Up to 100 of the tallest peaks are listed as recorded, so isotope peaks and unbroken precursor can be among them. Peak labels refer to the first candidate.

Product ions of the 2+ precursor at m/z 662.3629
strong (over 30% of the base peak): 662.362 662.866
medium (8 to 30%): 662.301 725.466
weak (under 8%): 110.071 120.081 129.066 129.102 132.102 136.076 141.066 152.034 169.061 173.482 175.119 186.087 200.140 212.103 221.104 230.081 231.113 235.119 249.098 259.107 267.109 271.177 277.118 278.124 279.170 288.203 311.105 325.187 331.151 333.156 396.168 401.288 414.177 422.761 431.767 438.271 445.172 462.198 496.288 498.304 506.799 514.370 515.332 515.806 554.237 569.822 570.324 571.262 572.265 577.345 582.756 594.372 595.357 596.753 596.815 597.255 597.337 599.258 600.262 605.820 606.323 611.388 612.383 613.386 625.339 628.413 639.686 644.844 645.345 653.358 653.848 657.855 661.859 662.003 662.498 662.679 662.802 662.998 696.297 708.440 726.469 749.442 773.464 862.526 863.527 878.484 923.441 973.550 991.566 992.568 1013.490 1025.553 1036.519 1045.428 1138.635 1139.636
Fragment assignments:
m/z 132.102: y1 +L
m/z 288.203: y2 +R
m/z 401.288: y3 +I
m/z 514.370: y4 +I
m/z 628.413: y5 +N
m/z 725.466: y6 +P
m/z 862.526: y7 +H
m/z 431.767: y7^2+
m/z 991.566: y8 +E
m/z 496.288: y8^2+
m/z 1138.635: y9 +F
m/z 569.822: y9^2+
m/z 186.087: b2 +GQ
m/z 333.156: b3 +F
m/z 462.198: b4 +E
m/z 599.258: b5 +H
m/z 923.441: b8 +PNI
m/z 1036.519: b9 +I
m/z 596.815: b10^2+ +R
m/z 271.177: y2-NH3
m/z 611.388: y5-NH3
m/z 708.440: y6-NH3
m/z 973.550: y8-H2O
m/z 625.339: y10-NH3^2+
m/z 169.061: b2-NH3
m/z 445.172: b4-NH3
m/z 571.262: a5
m/z 653.358: precursor-H2O^2+
m/z 653.848: precursor-NH3^2+
m/z 662.362: precursor^2+
m/z 212.103: int(PN)
m/z 235.119: int(HP)
m/z 249.098: int(EH-H2O)
m/z 259.107: int(FE-H2O)
m/z 267.109: int(EH)
m/z 277.118: int(FE)
m/z 325.187: int(PNI)
m/z 396.168: int(FEH-H2O)
m/z 414.177: int(FEH)
m/z 438.271: int(PNII)
m/z 594.372: int(PNIIR)
m/z 110.071: imm H
m/z 120.081: imm F
m/z 570.324: y9^2+ isotope
m/z 572.265: a5 isotope
m/z 600.262: b5 isotope
m/z 726.469: y6 isotope
m/z 863.527: y7 isotope
m/z 992.568: y8 isotope
m/z 1139.636: y9 isotope
Interpretation: GQFEHPNIIRL
Confidence: 99%
Precursor error: +1.3 ppm | Bond coverage: 9 of 10 | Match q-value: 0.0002 | From protein: Ephrin type-B receptor 4 (EPHB4, P54760) | Location: 669-679 | Species: Homo sapiens | Order not fixed by the main ion series: G1-Q2

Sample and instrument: The sample was sourced from Homo sapiens. Sample details: run type: fraction series; strain: SK-N-MC expressing HLA-A*02:01; material: cells; health: Ewing sarcoma; treatment: interferon gamma; dose: 100 IU/mL; time: 24 h; extract: HLA class I peptides (bb7.2 immunoprecipitation); fraction: 3. These peptides were analyzed without prior protease digestion. Spectra from Orbitrap Fusion, fragmentation method HCD.